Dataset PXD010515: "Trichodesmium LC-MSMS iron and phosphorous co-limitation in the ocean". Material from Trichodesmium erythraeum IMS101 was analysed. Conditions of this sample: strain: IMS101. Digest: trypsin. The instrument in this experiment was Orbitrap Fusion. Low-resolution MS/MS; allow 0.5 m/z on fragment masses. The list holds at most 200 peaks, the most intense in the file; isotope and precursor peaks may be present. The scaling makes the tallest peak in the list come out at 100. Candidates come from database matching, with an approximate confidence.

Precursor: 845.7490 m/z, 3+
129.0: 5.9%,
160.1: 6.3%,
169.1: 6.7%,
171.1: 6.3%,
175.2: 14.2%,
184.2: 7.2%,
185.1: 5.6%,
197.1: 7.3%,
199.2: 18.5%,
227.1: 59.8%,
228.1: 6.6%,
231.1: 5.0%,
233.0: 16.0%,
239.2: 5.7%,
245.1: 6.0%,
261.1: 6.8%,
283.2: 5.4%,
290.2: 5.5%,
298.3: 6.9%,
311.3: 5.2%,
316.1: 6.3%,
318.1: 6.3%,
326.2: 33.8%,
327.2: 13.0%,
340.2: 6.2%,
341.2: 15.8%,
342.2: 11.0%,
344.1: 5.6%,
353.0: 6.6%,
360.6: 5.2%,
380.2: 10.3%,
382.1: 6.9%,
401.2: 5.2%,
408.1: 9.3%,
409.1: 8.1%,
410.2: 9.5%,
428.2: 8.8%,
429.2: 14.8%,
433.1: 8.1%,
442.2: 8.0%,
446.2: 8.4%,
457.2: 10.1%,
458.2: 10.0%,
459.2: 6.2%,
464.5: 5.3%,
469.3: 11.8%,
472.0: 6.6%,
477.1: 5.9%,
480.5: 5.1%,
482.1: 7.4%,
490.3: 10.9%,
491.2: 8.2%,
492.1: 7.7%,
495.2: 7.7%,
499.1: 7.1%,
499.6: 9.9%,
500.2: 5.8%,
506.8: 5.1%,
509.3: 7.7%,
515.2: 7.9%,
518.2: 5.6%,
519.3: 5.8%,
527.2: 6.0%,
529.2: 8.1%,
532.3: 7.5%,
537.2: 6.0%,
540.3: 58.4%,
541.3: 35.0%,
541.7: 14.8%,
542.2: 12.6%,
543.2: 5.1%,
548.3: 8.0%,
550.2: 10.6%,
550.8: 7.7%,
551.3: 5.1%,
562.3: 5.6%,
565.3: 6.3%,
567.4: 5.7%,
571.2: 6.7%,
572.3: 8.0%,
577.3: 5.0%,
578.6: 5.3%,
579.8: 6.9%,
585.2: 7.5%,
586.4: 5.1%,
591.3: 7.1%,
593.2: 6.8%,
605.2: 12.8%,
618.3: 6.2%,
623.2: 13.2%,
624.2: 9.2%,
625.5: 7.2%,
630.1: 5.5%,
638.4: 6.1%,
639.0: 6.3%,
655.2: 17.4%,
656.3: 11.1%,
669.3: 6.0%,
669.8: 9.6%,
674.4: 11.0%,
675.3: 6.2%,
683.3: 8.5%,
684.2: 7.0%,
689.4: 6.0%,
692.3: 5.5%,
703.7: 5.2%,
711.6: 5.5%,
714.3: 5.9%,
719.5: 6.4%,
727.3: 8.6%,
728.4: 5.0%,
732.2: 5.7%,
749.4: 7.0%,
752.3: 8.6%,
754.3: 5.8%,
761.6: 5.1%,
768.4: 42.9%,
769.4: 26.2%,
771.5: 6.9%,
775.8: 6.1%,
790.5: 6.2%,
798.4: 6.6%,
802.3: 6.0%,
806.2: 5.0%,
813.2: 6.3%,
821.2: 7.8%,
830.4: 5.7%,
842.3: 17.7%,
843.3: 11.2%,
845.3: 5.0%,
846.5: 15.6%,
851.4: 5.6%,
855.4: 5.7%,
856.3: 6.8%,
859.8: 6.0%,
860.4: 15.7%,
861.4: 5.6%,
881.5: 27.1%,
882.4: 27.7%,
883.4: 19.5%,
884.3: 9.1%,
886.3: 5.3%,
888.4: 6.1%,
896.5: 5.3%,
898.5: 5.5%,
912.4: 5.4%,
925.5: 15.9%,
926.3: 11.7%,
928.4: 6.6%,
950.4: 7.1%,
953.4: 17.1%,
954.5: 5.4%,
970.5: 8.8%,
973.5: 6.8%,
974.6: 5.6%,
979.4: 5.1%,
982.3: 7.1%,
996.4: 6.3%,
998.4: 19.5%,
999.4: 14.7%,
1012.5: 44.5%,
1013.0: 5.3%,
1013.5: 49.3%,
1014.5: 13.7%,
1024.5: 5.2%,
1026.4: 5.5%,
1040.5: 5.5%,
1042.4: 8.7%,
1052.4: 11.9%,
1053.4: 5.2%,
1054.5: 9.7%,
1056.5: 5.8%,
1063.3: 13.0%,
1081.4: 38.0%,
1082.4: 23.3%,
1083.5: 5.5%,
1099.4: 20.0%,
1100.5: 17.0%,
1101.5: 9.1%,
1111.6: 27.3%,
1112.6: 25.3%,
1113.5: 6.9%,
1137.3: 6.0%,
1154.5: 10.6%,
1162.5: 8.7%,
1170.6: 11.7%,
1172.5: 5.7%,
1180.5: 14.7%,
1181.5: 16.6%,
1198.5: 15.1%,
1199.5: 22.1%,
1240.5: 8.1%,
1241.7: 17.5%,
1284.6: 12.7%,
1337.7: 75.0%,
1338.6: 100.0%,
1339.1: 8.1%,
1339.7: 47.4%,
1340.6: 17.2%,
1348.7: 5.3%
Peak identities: y1 = 175.2, y3 = 469.3, y4 = 540.3, y5 = 655.2, y6 = 768.4, y7 = 881.5, y8 = 1012.5, y9 = 1111.6, y10 = 1240.5, y11 = 1337.7, b5 = 408.1, b6 = 509.3, b8 = 623.2, b10++ = 442.2, b12 = 1099.4, b12++ = 550.2, b13 = 1198.5, b12-H2O = 1081.4, a5 = 380.2, b11 or b20++ = 998.4, b12-H2O isotope = 1082.4, b12 isotope = 1100.5
Candidates:
- GVGGHTGGPYDTVPEVMILDAFFR	confident
Mods: none; Error: -0.5 ppm; Matched intensity: 23%; Backbone bonds with an ion: 15 of 23; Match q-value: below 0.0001; Protein match: Transketolase-like (Tery_0721, Q118C1); Location: 57-80; Organism: Trichodesmium erythraeum